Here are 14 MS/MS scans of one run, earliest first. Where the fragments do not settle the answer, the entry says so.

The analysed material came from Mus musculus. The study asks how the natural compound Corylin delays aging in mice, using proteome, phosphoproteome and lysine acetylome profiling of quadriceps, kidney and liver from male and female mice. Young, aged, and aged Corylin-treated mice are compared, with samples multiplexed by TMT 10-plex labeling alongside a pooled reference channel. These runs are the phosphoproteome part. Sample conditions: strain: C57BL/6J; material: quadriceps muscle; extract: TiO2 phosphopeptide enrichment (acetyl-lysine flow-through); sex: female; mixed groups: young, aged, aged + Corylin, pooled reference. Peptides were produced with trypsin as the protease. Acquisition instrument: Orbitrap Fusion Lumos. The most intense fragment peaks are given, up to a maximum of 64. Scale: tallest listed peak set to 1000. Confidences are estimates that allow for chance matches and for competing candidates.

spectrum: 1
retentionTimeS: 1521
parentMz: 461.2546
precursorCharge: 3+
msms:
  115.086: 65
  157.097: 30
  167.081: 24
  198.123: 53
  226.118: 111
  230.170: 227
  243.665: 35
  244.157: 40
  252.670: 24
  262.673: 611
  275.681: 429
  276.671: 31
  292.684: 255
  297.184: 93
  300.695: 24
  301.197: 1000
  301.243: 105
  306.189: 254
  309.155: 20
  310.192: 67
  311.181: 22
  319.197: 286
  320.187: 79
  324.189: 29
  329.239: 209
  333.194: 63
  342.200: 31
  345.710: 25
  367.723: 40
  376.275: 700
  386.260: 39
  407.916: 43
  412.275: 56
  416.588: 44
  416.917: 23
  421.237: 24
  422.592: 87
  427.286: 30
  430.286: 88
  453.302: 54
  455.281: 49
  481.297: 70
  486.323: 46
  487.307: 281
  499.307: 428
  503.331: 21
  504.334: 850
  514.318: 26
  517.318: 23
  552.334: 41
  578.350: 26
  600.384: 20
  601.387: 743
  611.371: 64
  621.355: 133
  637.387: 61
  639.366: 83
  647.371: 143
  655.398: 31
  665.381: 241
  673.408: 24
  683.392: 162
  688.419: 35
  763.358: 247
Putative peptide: [TMT6plex]-VTS[Phospho]PSPQK[TMT6plex], 0.95
Calculated mass: 1380.7420 Da
Fragment ions:
198.123	internal PQ-CO
226.118	internal PQ
230.170	intact tag
244.157	y2-NH3(2+)
252.670	y2(2+)
292.684	y3-NH3(2+)
301.197	y3(2+)
301.243	a1
329.239	b1
376.275	y1
412.275	b2-H2O
430.286	b2
486.323	y2-H2O
487.307	y2-NH3
499.307	b3-H3PO4
504.334	y2
601.387	y3
683.392	b5-H3PO4
688.419	y4
763.358	b5-H2O

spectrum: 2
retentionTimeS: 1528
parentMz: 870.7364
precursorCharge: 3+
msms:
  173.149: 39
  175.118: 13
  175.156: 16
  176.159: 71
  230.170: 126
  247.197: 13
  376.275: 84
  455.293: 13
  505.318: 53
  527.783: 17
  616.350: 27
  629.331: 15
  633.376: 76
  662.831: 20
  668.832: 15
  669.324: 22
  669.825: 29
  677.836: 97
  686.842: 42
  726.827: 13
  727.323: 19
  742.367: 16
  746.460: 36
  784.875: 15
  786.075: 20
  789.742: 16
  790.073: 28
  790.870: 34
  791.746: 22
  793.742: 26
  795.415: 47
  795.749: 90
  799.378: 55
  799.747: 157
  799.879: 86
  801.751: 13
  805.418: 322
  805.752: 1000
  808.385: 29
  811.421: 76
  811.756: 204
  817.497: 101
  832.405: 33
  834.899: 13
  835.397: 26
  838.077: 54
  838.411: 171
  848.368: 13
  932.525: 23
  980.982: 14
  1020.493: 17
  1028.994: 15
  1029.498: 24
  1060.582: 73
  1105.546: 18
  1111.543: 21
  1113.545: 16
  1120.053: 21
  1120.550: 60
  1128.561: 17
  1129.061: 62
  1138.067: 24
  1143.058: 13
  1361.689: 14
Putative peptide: [TMT6plex]-S[Phospho]RSSS[Phospho]RAEANDQDAIQEK[TMT6plex], 0.40; else [TMT6plex]-S[Phospho]RSS[Phospho]SRAEANDQDAIQEK[TMT6plex], 0.15; else [TMT6plex]-S[Phospho]RS[Phospho]SSRAEANDQDAIQEK[TMT6plex], 0.15; else [TMT6plex]-SRS[Phospho]SS[Phospho]RAEANDQDAIQEK[TMT6plex], 0.10; else other, 0.20
Positional isomers that this scan does not fully resolve.
Fragment ions (first sequence):
230.170	intact tag
376.275	y1
455.293	b2-H3PO4
505.318	y2
616.350	y3-NH3
633.376	y3
726.827	b11-H3PO4(2+)
727.323	b11-H3PO4(2+) 13C
746.460	y4
817.497	y5
838.077	prec-H3PO4(3+)
848.368	b13-H3PO4(2+)
932.525	y6
1060.582	y7

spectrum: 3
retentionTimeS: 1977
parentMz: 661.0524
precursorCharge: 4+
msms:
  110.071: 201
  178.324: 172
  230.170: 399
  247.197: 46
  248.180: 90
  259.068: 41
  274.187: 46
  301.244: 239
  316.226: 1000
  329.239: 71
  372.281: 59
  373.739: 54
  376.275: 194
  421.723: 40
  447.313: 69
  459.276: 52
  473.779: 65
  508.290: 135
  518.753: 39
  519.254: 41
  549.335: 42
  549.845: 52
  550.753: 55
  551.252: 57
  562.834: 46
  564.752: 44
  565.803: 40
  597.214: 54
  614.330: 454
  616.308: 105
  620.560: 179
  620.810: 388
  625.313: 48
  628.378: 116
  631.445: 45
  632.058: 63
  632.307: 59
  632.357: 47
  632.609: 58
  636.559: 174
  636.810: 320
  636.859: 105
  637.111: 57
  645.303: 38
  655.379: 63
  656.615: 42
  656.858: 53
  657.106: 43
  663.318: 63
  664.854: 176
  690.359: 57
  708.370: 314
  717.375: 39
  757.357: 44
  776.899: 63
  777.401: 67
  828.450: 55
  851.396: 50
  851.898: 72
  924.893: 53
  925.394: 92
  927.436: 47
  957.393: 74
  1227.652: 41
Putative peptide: [TMT6plex]-VM[Oxidation]HTQC[Methylthio]HSTPDS[Phospho]AEDVRK[TMT6plex], 0.99
Calculated mass: 2640.1901 Da
Fragment ions:
110.071	immonium H
230.170	intact tag
301.244	a1
316.226	y3(2+)
329.239	b1
373.739	y4(2+)
376.275	y1
421.723	b5(2+)
473.779	y6(2+)
508.290	y7-H3PO4(2+)
549.335	b3-CH4SO
564.752	b7(2+)
565.803	y8-H3PO4(2+)
614.330	y9-H3PO4(2+)
631.445	y3
636.559	prec-H3PO4(4+)
636.810	prec-H3PO4(4+) 13C
663.318	y9(2+)
664.854	y10-H3PO4(2+)
708.370	y11-H3PO4(2+)
757.357	y11(2+)
776.899	y12-H3PO4(2+)
777.401	y12-H3PO4(2+) 13C
851.396	y13-H3PO4(2+)
851.898	y13-H3PO4(2+) 13C
927.436	b6-CH4SO
1227.652	y9-H3PO4

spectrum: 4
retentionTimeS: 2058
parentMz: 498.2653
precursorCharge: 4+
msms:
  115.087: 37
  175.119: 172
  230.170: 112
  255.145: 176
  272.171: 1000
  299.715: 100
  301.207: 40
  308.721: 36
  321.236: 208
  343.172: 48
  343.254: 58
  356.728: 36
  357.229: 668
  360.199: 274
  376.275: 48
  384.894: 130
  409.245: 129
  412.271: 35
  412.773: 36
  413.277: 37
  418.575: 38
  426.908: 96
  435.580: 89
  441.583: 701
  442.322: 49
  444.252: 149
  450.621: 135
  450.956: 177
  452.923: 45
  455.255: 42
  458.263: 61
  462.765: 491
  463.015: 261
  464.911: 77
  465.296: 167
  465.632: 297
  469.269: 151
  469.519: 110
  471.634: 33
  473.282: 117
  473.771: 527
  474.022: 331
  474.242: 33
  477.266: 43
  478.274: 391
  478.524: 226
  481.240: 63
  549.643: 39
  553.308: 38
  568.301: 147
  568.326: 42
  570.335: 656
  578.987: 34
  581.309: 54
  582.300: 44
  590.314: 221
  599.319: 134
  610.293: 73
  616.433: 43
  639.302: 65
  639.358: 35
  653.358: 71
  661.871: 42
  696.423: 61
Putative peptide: [TMT6plex]-LVRDPEGRTS[Phospho]PLGGAR, 0.90; else [TMT6plex]-LVRDPEGRT[Phospho]SPLGGAR, 0.10
Positional isomers that this scan does not fully resolve.
Calculated mass: 1989.0360 Da
Fragment ions (first sequence):
175.119	y1
230.170	intact tag
299.715	b3(2+)
343.172	y4-NH3
343.254	b1
357.229	b4(2+)
360.199	y4
384.894	b8(3+)
418.575	b9(3+)
442.322	b2
473.282	y5
473.771	prec-H3PO4(4+)
474.022	prec-H3PO4(4+) 13C
474.242	b10(3+)
477.266	y10-H3PO4(2+)
553.308	y6-NH3
568.326	b8-NH3(2+)
570.335	y6
582.300	b14(3+)
590.314	y12-H3PO4(2+)
639.302	y12(2+)
639.358	y7-H3PO4
661.871	b10-H3PO4(2+)
696.423	b4-NH3

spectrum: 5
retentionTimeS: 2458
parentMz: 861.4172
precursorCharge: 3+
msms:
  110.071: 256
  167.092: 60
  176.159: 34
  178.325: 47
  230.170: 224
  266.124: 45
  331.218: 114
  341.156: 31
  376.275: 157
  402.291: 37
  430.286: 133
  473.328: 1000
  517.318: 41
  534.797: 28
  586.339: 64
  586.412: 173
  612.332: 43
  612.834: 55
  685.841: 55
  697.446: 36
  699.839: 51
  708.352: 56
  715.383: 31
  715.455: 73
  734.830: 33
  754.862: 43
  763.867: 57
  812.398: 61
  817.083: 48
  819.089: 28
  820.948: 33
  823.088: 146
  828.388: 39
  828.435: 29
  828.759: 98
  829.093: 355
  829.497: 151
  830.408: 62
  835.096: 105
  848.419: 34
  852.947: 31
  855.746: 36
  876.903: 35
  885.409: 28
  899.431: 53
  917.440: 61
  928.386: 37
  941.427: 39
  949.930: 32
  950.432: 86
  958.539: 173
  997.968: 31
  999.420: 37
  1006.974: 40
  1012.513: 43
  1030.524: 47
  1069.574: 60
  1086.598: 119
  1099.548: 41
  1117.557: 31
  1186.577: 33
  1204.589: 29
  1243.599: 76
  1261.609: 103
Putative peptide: [TMT6plex]-TVSS[Phospho]EDSLSSGHQENELPK[TMT6plex], 0.80; else [TMT6plex]-TVSSEDS[Phospho]LSSGHQENELPK[TMT6plex], 0.15
Positional isomers that this scan does not fully resolve.
Fragment ions (first sequence):
110.071	immonium H
230.170	intact tag
266.124	internal HQ
331.218	b1
376.275	y1
402.291	a2
430.286	b2
473.328	y2
517.318	b3
534.797	y7-H2O(2+)
586.339	b4-H3PO4
586.412	y3
612.332	y8(2+)
612.834	y8(2+) 13C
697.446	y4-H2O
699.839	b12-H3PO4(2+)
715.383	b5-H3PO4
715.455	y4
763.867	b13-H3PO4(2+)
828.388	b14-H3PO4(2+)
828.759	prec-H3PO4(3+)
829.497	y5
830.408	b6-H3PO4
855.746	prec-NH3(3+)
885.409	b15-H3PO4(2+)
917.440	b7-H3PO4
928.386	b6
949.930	b16-H3PO4(2+)
958.539	y6
1030.524	b8-H3PO4
1069.574	y7-NH3
1086.598	y7
1117.557	b9-H3PO4
1204.589	b10-H3PO4
1261.609	b11-H3PO4

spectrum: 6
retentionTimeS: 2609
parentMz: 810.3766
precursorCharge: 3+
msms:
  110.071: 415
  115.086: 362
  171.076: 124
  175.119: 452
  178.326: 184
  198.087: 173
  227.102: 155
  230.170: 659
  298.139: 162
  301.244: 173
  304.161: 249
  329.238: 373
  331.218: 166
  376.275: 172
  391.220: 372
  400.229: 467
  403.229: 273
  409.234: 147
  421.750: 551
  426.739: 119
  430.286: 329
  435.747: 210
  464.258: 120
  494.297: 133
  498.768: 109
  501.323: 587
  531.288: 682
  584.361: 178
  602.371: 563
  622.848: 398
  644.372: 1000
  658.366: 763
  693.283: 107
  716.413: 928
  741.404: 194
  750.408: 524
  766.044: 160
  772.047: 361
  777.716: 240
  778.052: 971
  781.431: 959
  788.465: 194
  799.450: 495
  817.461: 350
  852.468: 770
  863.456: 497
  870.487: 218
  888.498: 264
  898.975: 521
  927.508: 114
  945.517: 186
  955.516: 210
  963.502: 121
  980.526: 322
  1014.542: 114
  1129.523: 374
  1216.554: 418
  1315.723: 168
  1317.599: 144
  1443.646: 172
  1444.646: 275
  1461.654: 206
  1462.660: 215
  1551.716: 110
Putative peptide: [TMT6plex]-VTATNTAGS[Phospho]TSC[Methylthio]QAHLQVER, 0.90
Calculated mass: 2428.1079 Da
Fragment ions:
110.071	immonium H
175.119	y1
230.170	intact tag
301.244	a1
304.161	y2
329.238	b1
391.220	y6(2+)
403.229	y3
426.739	y7(2+)
430.286	b2
501.323	b3
531.288	y4
584.361	b4-H2O
602.371	b4
644.372	y5
716.413	b5
777.716	prec-H3PO4(3+)
781.431	y6
799.450	b6-H2O
817.461	b6
852.468	y7
870.487	b7-H2O
888.498	b7
927.508	b8-H2O
945.517	b8
963.502	y8-NH3
980.526	y8
1014.542	b9-H3PO4
1129.523	y9
1216.554	y10
1317.599	y11
1443.646	y13-H3PO4
1444.646	y13-H3PO4 13C

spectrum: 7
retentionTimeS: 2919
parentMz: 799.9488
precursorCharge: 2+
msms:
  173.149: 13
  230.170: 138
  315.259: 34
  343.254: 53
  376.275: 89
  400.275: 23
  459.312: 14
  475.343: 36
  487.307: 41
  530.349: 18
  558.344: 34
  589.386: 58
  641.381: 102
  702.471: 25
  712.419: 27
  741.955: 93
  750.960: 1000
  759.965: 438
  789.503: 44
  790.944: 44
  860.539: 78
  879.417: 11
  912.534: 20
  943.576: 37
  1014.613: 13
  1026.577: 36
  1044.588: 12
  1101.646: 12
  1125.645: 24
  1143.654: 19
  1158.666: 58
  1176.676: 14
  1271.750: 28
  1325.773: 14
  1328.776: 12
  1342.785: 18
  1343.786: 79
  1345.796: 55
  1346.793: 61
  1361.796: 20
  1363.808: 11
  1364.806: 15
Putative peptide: [TMT6plex]-LGSAT[Phospho]ASINVK[TMT6plex], 0.99
Calculated mass: 1597.8846 Da
Fragment ions:
230.170	intact tag
315.259	a1
343.254	b1
376.275	y1
400.275	b2
459.312	a3
475.343	y2
487.307	b3
530.349	a4
558.344	b4
589.386	y3
641.381	b5-H3PO4
702.471	y4
712.419	b6-H3PO4
750.960	prec-H3PO4(2+)
789.503	y5
790.944	prec-H2O(2+)
860.539	y6
879.417	b7-H2O
912.534	b8-H3PO4
943.576	y7-H3PO4
1014.613	y8-H3PO4
1026.577	b9-H3PO4
1101.646	y9-H3PO4
1125.645	b10-H3PO4
1158.666	y10-H3PO4

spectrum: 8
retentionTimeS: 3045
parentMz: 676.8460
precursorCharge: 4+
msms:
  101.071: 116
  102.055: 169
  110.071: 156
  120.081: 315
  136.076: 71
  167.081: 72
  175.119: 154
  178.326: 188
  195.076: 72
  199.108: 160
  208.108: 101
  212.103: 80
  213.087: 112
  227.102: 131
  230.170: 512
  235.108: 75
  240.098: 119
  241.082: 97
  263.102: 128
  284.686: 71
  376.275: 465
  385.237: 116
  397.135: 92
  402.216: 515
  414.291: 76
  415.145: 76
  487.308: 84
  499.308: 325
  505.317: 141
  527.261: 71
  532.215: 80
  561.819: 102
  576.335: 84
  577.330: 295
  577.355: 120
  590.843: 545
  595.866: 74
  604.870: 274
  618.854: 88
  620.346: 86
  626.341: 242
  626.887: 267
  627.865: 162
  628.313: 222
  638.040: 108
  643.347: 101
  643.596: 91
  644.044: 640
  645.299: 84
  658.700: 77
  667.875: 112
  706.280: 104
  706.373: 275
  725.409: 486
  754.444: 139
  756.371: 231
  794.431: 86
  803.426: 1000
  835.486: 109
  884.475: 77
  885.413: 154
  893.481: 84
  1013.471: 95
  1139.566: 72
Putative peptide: [TMT6plex]-SLS[Phospho]PAK[TMT6plex]EVVSS[Phospho]PTPESTTLR, 0.45; else [TMT6plex]-SLS[Phospho]PAK[TMT6plex]EVVSSPT[Phospho]PESTTLR, 0.25; else [TMT6plex]-SLS[Phospho]PAK[TMT6plex]EVVS[Phospho]SPTPESTTLR, 0.15; else other, 0.15
Positional isomers that this scan does not fully resolve.
Fragment ions (first sequence):
102.055	immonium E
175.119	y1
230.170	intact tag
402.216	y7(2+)
499.308	b3-H3PO4
561.819	b6(2+)
577.330	y5
577.355	b7-H3PO4(2+)
626.341	b7(2+)
626.887	b8-H3PO4(2+)
706.373	y6
725.409	b9(2+)
803.426	y7

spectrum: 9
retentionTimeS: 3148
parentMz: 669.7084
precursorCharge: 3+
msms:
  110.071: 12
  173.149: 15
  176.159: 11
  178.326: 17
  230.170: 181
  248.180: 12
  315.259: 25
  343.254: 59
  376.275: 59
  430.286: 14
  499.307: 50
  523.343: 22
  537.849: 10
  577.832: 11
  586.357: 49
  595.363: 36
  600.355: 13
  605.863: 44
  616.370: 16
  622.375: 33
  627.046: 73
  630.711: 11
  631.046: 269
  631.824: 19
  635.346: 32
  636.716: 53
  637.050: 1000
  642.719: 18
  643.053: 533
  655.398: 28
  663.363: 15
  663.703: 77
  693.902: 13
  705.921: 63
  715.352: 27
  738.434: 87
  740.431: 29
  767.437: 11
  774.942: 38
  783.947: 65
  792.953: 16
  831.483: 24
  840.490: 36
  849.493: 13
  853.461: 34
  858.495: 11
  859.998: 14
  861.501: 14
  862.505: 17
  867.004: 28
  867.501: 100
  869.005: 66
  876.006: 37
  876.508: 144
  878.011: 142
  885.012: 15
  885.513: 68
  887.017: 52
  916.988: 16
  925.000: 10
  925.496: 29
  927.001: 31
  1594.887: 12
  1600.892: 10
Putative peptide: [TMT6plex]-LSS[Phospho]TVK[TMT6plex]DTNFK[TMT6plex], 0.95
Calculated mass: 2006.1058 Da
Fragment ions:
230.170	intact tag
315.259	a1
343.254	b1
376.275	y1
430.286	b2
499.307	b3-H3PO4
523.343	y2
577.832	b6(2+)
586.357	b7-H3PO4(2+)
600.355	b4-H3PO4
605.863	y6(2+)
635.346	b7(2+)
637.050	prec-H3PO4(3+)
655.398	y7(2+)
663.703	prec-H2O(3+)
693.902	b9-H3PO4(2+)
705.921	y8(2+)
738.434	y4
740.431	y9-H3PO4(2+)
767.437	b10-H3PO4(2+)
783.947	y10-H3PO4(2+)
853.461	y5

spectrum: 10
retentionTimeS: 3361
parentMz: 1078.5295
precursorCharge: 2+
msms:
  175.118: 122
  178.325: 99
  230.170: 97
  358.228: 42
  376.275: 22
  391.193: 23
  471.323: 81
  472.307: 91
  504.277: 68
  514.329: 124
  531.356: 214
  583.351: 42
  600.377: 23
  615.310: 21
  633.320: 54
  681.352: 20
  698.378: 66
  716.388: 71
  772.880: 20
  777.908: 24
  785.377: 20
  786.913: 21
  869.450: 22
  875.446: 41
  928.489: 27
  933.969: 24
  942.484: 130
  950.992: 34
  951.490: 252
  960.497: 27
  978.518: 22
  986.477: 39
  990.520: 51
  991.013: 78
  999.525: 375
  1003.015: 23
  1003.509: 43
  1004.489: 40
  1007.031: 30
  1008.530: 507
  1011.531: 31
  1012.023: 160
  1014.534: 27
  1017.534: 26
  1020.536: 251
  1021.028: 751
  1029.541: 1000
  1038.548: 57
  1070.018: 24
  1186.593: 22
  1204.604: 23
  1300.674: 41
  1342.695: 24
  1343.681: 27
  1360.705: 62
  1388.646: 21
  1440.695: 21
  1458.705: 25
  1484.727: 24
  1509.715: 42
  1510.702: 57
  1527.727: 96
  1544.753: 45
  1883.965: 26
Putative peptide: [TMT6plex]-QRS[Phospho]DLSRELEEISER, 0.99
Calculated mass: 2155.0473 Da
Fragment ions:
175.118	y1
230.170	intact tag
358.228	b1
391.193	y3
504.277	y4
514.329	b2
583.351	b3-H3PO4
615.310	y5-H2O
633.320	y5
698.378	b4-H3PO4
772.880	y13-H3PO4(2+)
777.908	b11-H3PO4(2+)
875.446	y7
942.484	b14-H3PO4(2+)
986.477	y8-H2O
1004.489	y8
1029.541	prec-H3PO4(2+)
1070.018	prec-NH3(2+)
1342.695	y11-H2O
1343.681	y11-NH3
1360.705	y11
1458.705	y12-NH3
1544.753	y13-H3PO4
1883.965	b14-H3PO4

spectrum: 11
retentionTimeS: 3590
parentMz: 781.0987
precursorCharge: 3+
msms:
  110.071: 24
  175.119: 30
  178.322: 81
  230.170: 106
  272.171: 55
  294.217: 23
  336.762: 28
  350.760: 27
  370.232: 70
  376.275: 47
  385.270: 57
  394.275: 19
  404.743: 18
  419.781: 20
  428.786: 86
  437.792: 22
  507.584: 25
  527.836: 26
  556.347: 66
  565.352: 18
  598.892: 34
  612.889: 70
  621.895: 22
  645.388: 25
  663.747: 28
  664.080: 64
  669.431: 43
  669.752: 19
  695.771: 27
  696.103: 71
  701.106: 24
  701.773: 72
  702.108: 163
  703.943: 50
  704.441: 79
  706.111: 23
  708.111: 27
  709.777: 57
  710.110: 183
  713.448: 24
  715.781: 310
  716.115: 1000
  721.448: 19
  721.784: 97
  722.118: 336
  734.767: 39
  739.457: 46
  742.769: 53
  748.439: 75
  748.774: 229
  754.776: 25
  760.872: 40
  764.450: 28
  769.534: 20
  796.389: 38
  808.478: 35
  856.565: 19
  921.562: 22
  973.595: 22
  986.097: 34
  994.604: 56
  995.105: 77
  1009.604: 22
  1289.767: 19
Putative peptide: [TMT6plex]-K[TMT6plex]LSS[Phospho]PTGLLS[Phospho]PTLRPR, 0.85; else [TMT6plex]-K[TMT6plex]LS[Phospho]SPTGLLS[Phospho]PTLRPR, 0.15
Positional isomers that this scan does not fully resolve.
Calculated mass: 2340.2737 Da
Fragment ions (first sequence):
175.119	y1
230.170	intact tag
272.171	y2
294.217	b1(2+)
350.760	b2(2+)
370.232	y6(2+)
385.270	b3-H2O(2+)
394.275	b3(2+)
404.743	y7-H3PO4(2+)
428.786	b4-H3PO4(2+)
527.836	b6-H3PO4(2+)
556.347	b7-H3PO4(2+)
612.889	b8-H3PO4(2+)
645.388	y12-H3PO4(2+)
669.431	b9-H3PO4(2+)
721.448	y6-H2O
739.457	y6
748.439	prec-H3PO4(3+)
769.534	b3-H2O
808.478	y7-H3PO4
856.565	b4-H3PO4
921.562	y8-H3PO4
1289.767	y12-H3PO4

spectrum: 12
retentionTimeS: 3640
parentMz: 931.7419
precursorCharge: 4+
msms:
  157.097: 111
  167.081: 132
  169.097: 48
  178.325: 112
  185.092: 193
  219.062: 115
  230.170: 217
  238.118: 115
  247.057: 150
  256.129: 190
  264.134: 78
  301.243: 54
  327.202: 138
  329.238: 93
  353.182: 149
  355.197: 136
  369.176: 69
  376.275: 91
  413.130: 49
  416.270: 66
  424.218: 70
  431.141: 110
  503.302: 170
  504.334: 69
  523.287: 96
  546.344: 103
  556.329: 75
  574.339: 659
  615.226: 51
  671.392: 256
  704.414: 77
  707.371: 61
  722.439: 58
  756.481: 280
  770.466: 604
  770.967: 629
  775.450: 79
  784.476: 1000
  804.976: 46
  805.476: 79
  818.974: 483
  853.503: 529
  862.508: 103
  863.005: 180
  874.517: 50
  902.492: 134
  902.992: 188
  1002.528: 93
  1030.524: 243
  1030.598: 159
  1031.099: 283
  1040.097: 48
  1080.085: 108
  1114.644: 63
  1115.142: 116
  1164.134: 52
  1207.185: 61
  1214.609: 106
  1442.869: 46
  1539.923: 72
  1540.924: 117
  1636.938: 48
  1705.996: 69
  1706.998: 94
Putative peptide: [TMT6plex]-VSSAPIPC[Methylthio]PSPSPAPSAVPS[Phospho]PPK[TMT6plex]NVAAEQK[TMT6plex], 0.99
Calculated mass: 3722.9385 Da
Fragment ions:
157.097	internal PS-CO
167.081	internal PS-H2O
169.097	internal AP
185.092	internal PS
219.062	internal PC[Methylthio]-CO
230.170	intact tag
238.118	internal SAP-H2O
247.057	internal PC[Methylthio]
256.129	internal SAP
301.243	a1
329.238	b1
353.182	internal PSPA
355.197	internal PSAV
369.176	internal PSPS
376.275	y1
416.270	b2
424.218	internal PAPSA
431.141	internal PC[Methylthio]PS
503.302	b3
504.334	y2
523.287	internal PAPSAV
546.344	a4
556.329	b4-H2O
574.339	b4
615.226	internal PC[Methylthio]PSPS
671.392	b5
704.414	y4
756.481	a6
770.466	y10(2+)
770.967	y10(2+) 13C
775.450	y5
784.476	b6
804.976	y11-H3PO4(2+)
805.476	y11-H3PO4(2+) 13C
853.503	y12-H3PO4(2+)
874.517	y6
902.492	y12(2+)
902.992	y12(2+) 13C
1002.528	a8
1030.524	b8
1030.598	y16-H3PO4(2+)
1031.099	y16-H3PO4(2+) 13C
1114.644	y18-H3PO4(2+)
1115.142	y18-H3PO4(2+) 13C
1214.609	b10
1442.869	y9
1539.923	y10
1540.924	y10 13C
1705.996	y12-H3PO4
1706.998	y12-H3PO4 13C

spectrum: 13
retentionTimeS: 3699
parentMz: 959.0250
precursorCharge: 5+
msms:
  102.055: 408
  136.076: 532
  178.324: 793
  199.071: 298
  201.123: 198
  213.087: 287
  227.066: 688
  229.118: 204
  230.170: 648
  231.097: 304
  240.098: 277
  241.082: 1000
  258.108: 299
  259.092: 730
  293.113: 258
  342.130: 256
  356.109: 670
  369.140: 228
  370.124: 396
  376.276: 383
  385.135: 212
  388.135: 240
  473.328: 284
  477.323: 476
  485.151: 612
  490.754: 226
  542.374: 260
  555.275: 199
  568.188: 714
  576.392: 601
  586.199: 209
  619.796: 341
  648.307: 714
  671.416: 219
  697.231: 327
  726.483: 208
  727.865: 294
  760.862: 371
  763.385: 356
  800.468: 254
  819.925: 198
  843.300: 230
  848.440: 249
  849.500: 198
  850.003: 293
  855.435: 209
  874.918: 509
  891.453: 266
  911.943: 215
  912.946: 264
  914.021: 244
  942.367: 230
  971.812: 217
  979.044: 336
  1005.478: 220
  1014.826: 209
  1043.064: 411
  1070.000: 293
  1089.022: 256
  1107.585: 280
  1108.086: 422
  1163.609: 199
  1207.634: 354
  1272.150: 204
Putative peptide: [TMT6plex]-TPGATGHEEEGPQLDVEDLNTGFEGS[Phospho]K[TMT6plex]TQDIEAEAS[Phospho]EER, 0.20; else [TMT6plex]-TPGATGHEEEGPQLDVEDLNTGFEGSK[TMT6plex]T[Phospho]QDIEAEAS[Phospho]EER, 0.10; else [TMT6plex]-TPGATGHEEEGPQLDVEDLNT[Phospho]GFEGSK[TMT6plex]TQDIEAEAS[Phospho]EER, 0.10; else [TMT6plex]-TPGATGHEEEGPQLDVEDLNTGFEGS[Phospho]K[TMT6plex]T[Phospho]QDIEAEASEER, 0.05; else other, 0.55
Positional isomers that this scan does not fully resolve.
Fragment ions (first sequence):
102.055	immonium E
230.170	intact tag
490.754	b8(2+)
555.275	b9(2+)
619.796	b10(2+)
648.307	b11(2+)
760.862	b13(2+)
874.918	b15(2+)

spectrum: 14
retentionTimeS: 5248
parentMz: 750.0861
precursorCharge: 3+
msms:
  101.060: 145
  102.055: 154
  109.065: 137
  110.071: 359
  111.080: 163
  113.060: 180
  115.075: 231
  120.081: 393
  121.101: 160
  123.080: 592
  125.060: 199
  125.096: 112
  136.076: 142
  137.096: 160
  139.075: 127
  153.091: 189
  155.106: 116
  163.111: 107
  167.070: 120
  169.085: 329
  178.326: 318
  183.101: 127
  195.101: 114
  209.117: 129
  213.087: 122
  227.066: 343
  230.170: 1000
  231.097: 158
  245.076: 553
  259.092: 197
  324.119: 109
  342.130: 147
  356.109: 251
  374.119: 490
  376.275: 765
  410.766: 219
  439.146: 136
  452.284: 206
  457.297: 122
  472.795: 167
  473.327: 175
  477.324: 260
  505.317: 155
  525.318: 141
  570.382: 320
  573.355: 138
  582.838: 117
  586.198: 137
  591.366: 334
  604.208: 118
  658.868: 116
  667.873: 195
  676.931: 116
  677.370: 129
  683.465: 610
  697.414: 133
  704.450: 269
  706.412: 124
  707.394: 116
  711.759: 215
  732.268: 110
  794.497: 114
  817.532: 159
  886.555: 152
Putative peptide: [TMT6plex]-VQLLHTQNTS[Phospho]LINTK[TMT6plex], 0.70; else [TMT6plex]-VQLLHT[Phospho]QNTSLINTK[TMT6plex], 0.25; else [TMT6plex]-VQLLHTQNT[Phospho]SLINTK[TMT6plex], 0.05
Positional isomers that this scan does not fully resolve.
Fragment ions (first sequence):
110.071	immonium H
230.170	intact tag
376.275	y1
410.766	b5(2+)
452.284	b6-H2O(2+)
457.297	b2
477.324	y2
525.318	b7(2+)
570.382	b3
573.355	y3-H2O
591.366	y3
683.465	b4
704.450	y4
817.532	y5
886.555	y6-H3PO4